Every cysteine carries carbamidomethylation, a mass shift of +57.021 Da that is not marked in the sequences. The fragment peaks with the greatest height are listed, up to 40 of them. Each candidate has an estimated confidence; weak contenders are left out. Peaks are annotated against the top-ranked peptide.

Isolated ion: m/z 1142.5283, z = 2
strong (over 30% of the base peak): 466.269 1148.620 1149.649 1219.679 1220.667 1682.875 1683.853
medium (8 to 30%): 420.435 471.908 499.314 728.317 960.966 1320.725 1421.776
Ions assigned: 466.269 y4 | 1219.679 y11 | 1320.725 y12 +T | 1421.776 y13 +T | 1682.875 y15 +CT
Match: DANGDECTTTAPLVELMGVYK 90%
Error: +0.9 ppm
Bonds covered: 5 of 20
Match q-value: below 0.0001
Measured neutral mass: 2283.042 Da
Residues whose order the peaks leave open: D1-E6, C7-T8, A11-M17, G18-K21

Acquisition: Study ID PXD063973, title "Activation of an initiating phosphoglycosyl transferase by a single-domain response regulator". The analysed material came from Myxococcus xanthus DK 1622. Recorded for this sample: strain: DK1622 background; material: cells. The enzyme used for digestion was trypsin. Precursors were fragmented using HCD; instrument: Orbitrap Exploris 480.